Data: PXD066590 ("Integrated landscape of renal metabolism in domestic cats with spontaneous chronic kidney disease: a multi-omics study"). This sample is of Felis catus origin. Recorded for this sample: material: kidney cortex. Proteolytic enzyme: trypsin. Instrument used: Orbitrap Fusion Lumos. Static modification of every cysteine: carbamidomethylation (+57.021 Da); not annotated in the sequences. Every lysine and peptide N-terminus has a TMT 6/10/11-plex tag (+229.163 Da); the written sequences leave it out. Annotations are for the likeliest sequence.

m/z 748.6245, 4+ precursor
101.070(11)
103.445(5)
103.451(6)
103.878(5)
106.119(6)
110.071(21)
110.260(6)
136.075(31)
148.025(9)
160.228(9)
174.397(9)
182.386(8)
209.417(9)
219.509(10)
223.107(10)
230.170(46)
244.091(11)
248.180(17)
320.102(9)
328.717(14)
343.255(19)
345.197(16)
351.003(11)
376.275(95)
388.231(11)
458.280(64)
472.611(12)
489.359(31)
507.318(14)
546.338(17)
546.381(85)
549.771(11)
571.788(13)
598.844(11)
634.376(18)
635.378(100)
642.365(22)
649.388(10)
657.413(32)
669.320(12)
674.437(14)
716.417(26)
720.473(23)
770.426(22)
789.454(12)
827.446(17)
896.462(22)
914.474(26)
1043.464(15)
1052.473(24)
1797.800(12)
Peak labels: y1 (376.275), y2 (489.359), y3 (546.381), y4 (674.437), b1 (345.197), b2 (458.280), b4 (642.365), b5 (770.426), b6 (827.446), b7 (914.474), b17++ (1052.473), y4-NH3 (657.413), b7-H2O (896.462), b17-H2O++ (1043.464), internal QD (244.091), imm. Q (101.070), imm. H (110.071), imm. Y (136.075), cleaved tag (230.170)
Best match: DLPSQGSYTLMQDHEGDVDQGLK (prob. 0.99)
PTMs: only the fixed ones
Precursor mass error: -0.3 ppm
Bonds covered: 11 of 22
Organism: Felis catus